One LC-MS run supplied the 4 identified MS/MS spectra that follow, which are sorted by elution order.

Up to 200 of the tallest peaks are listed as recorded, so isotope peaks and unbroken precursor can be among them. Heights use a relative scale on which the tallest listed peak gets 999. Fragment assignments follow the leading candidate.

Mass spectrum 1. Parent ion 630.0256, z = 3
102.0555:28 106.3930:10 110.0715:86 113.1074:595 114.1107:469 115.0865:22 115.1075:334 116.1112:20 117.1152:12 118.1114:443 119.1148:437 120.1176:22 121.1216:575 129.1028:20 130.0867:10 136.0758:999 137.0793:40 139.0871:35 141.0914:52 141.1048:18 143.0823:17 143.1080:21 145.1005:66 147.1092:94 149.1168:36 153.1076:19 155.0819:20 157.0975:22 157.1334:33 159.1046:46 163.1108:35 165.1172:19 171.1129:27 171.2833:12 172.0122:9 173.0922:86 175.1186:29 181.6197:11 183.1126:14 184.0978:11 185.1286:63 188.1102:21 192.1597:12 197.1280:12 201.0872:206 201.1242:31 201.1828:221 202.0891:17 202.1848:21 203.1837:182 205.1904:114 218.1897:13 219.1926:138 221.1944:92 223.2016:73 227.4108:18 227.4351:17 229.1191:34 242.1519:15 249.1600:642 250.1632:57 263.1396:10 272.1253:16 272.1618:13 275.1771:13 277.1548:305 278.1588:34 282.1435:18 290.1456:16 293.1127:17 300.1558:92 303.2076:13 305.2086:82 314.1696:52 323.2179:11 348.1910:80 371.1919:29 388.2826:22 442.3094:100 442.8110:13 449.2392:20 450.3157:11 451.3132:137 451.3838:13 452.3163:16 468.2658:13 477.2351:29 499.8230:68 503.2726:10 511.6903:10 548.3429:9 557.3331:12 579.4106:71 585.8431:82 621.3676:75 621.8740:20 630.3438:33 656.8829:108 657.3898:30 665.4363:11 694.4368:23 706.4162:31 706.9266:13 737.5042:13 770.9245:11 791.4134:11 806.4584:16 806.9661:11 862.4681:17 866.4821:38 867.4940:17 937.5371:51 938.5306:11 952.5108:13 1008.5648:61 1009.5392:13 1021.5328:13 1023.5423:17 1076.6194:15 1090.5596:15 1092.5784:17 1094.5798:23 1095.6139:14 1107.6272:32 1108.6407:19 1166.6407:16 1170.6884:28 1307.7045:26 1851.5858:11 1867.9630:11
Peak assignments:
102.0555 E immonium
113.1074 reporter
114.1107 reporter
115.0865 int. AA-CO
115.1075 reporter
116.1112 reporter
117.1152 reporter
118.1114 reporter
119.1148 reporter
120.1176 reporter
121.1216 reporter
136.0758 Y immonium
137.0793 Y immonium isotope
143.0823 int. AA
157.1334 int. LA-CO
171.1129 int. VA
173.0922 int. AE-CO
185.1286 int. LA
201.0872 int. AE
202.0891 int. AE isotope
249.1600 a2
250.1632 a2 isotope
277.1548 b2
278.1588 b2 isotope
282.1435 int. AEV-H2O
300.1558 int. AEV
305.2086 tag ion
314.1696 int. LAE
348.1910 b3
371.1919 int. AEVA
442.3094 y2^2+
442.8110 y2^2+ isotope
449.2392 a4
451.3132 y1
452.3163 y1 isotope
477.2351 b4
499.8230 y3^2+
557.3331 y4^2+
585.8431 y5^2+
621.3676 y6^2+
621.8740 y6^2+ isotope
656.8829 y7^2+
657.3898 y7^2+ isotope
706.4162 y8^2+
770.9245 y9^2+
806.4584 y10^2+
806.9661 y10^2+ isotope
1170.6884 y5
Candidates:
  YLAEVAAGDDK[iTRAQ8plex]K[iTRAQ8plex], 99%

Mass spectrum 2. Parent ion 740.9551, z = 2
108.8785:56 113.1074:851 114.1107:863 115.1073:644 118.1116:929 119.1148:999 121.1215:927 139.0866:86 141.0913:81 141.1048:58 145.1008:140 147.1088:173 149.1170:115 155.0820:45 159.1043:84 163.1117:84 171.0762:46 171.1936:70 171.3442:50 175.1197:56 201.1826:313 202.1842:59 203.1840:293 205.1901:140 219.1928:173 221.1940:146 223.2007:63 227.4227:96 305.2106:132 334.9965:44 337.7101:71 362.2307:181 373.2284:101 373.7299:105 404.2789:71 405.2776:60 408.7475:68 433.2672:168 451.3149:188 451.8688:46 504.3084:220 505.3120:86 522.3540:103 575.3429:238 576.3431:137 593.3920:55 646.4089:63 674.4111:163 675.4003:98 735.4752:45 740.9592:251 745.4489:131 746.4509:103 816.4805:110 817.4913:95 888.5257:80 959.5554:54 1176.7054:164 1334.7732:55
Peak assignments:
113.1074 reporter
114.1107 reporter
115.1073 reporter
118.1116 reporter
119.1148 reporter
121.1215 reporter
305.2106 tag ion
362.2307 b1
433.2672 b2
451.3149 y1
504.3084 b3
505.3120 b3 isotope
522.3540 y2
575.3429 b4
576.3431 b4 isotope
593.3920 y3
674.4111 b5
735.4752 y5
745.4489 b6
746.4509 b6 isotope
816.4805 b7
817.4913 b7 isotope
888.5257 y7-NH3
Candidates:
  [iTRAQ8plex]-GAAAVAAAAAK[iTRAQ8plex] selected as M+1, 99%

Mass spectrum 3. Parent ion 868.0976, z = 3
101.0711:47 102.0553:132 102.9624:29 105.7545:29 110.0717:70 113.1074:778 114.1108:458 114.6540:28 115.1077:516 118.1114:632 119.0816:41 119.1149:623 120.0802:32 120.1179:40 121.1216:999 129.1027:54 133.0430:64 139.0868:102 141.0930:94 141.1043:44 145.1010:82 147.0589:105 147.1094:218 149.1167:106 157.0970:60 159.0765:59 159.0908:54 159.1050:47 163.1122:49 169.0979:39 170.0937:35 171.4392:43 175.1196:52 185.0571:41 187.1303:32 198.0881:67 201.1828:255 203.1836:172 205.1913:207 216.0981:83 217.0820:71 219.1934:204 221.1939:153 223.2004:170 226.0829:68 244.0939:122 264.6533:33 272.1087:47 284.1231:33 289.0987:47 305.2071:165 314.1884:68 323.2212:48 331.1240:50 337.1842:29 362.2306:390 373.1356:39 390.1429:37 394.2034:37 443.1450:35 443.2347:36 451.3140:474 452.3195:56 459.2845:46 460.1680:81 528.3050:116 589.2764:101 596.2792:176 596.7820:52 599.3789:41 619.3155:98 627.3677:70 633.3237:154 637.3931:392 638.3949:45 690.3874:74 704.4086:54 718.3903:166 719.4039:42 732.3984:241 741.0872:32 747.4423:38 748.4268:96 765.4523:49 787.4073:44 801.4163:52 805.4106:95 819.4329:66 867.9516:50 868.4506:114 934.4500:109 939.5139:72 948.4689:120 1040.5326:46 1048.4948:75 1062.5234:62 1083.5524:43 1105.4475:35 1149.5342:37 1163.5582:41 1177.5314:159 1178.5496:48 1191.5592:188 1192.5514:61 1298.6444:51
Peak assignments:
101.0711 Q immonium
102.0553 E immonium
113.1074 reporter
114.1108 reporter
115.1077 reporter
118.1114 reporter
119.1149 reporter
120.1179 reporter
121.1216 reporter
133.0430 C(cam) immonium
159.0908 W immonium
198.0881 int. GTG-H2O
216.0981 int. GTG
331.1240 int. SEN
362.2306 b1
373.1356 int. ENE
390.1429 int. TC[Carbamidomethyl]Q
451.3140 y1
452.3195 y1 isotope
459.2845 b2
460.1680 int. SENE
633.3237 b3
637.3931 y2
638.3949 y2 isotope
732.3984 b4
747.4423 y3-H2O
748.4268 y3-NH3
765.4523 y3
801.4163 b5-H2O
819.4329 b5
948.4689 b6
1062.5234 b7
1083.5524 y6
1163.5582 a8
1191.5592 b8
1298.6444 y9
Candidates:
  [iTRAQ8plex]-GPC[Propionamide]VSENEIGTGGTC[Carbamidomethyl]QWK[iTRAQ8plex], 90%

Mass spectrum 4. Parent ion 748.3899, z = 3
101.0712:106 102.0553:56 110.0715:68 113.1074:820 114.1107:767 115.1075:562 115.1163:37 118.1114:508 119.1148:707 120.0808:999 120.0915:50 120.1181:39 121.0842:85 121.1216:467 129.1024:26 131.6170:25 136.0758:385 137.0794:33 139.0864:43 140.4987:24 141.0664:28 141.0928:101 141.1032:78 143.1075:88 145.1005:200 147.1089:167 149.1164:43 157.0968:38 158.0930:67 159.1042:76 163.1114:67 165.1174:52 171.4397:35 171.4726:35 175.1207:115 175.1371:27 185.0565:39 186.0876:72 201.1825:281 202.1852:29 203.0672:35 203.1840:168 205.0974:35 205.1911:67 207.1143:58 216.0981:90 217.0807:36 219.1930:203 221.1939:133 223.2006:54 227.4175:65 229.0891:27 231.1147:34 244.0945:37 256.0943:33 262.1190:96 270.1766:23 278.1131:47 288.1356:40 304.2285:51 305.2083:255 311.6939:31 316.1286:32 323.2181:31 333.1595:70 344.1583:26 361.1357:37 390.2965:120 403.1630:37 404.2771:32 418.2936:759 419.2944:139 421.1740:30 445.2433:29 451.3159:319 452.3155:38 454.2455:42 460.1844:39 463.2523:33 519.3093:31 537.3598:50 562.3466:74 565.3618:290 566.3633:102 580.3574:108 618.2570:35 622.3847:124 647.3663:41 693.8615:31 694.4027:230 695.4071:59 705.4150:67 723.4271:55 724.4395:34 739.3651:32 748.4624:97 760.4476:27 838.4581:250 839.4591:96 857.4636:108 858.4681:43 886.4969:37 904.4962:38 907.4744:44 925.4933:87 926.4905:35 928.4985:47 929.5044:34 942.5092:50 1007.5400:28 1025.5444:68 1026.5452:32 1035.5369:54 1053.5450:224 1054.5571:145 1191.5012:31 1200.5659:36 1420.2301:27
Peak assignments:
101.0712 Q immonium
102.0553 E immonium
113.1074 reporter
114.1107 reporter
115.1075 reporter
115.1163 reporter
118.1114 reporter
119.1148 reporter
120.1181 reporter
121.1216 reporter
136.0758 Y immonium
137.0794 Y immonium isotope
158.0930 int. NA-CO
185.0565 int. DS-H2O
186.0876 int. NA
203.0672 int. DS
205.0974 int. FG
216.0981 int. SQ
217.0807 int. TD
262.1190 int. FN
278.1131 int. YN
305.2083 tag ion
361.1357 int. GTDS
390.2965 a1
418.2936 b1
419.2944 b1 isotope
451.3159 y1
452.3155 y1 isotope
562.3466 y2-H2O
565.3618 b2
566.3633 b2 isotope
580.3574 y2
622.3847 b3
694.4027 y3
695.4071 y3 isotope
705.4150 b4-H2O
723.4271 b4
838.4581 b5
839.4591 b5 isotope
857.4636 y4
858.4681 y4 isotope
907.4744 b6-H2O
925.4933 b6
926.4905 b6 isotope
928.4985 y5
929.5044 y5 isotope
1025.5444 a7
1026.5452 a7 isotope
1035.5369 b7-H2O
1053.5450 b7
1054.5571 b7 isotope
Candidates:
  [iTRAQ8plex]-IFGTDSQFNAYNEK[iTRAQ8plex] selected as M+1, 98%

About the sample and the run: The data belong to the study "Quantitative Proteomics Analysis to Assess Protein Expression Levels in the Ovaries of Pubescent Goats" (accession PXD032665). The sample was prepared from Capra hircus. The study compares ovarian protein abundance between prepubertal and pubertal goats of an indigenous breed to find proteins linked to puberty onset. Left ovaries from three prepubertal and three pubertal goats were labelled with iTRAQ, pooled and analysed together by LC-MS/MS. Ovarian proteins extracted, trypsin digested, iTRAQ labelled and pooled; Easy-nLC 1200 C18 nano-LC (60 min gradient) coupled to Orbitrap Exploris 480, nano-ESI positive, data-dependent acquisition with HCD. Sample details: strain: Anhui white goat; material: ovary; itraq mix: prepubertal and pubertal ovaries. The proteins underwent trypsin digestion.